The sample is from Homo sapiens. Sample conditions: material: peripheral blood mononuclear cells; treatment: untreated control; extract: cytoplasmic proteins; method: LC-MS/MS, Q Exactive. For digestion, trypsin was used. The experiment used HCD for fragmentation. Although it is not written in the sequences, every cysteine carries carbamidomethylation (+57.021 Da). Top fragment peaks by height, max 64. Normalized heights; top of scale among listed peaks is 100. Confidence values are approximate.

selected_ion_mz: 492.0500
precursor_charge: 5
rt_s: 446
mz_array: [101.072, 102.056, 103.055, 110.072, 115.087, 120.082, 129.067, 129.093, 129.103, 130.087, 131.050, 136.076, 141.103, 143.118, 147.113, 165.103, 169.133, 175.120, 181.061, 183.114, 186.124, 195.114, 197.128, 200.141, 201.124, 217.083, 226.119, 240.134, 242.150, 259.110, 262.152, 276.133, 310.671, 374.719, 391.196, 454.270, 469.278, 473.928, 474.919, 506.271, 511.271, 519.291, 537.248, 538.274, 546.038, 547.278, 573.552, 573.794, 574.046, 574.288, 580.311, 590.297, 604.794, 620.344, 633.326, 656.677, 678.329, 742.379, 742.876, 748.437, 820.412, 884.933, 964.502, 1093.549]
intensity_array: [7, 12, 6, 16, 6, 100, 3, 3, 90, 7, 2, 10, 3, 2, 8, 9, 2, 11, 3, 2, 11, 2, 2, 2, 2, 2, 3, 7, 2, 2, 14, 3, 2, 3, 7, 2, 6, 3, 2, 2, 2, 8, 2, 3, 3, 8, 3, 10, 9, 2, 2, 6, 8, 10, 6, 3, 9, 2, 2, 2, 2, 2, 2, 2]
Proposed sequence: FQNVAKEGVKFDESEKTKESR - fairly confident, 90%
Cleavages seen: 15 of 20; Protein's organism: Homo sapiens; Observed mass: 2455.214 Da
Peak identities:
m/z 101.07: imm. Q
m/z 102.06: imm. E
m/z 120.08: imm. F
m/z 175.12: y1
m/z 200.14: internal AK
m/z 217.08: internal ES
m/z 259.11: b2-17
m/z 262.15: y2
m/z 276.13: b2
m/z 310.67: y5(2+)
m/z 374.72: y6(2+)
m/z 391.20: y3
m/z 519.29: y4
m/z 538.27: y9-18(2+)
m/z 547.28: y9(2+)
m/z 590.30: y15(3+)
m/z 604.79: y10(2+)
m/z 620.34: y5
m/z 656.68: y17(3+)
m/z 678.33: y11(2+)
m/z 742.38: y12(2+)
m/z 742.88: y12(2+) isotope
m/z 748.44: y6
m/z 820.41: y14(2+)
m/z 884.93: y15(2+)
m/z 964.50: y8
m/z 1093.55: y9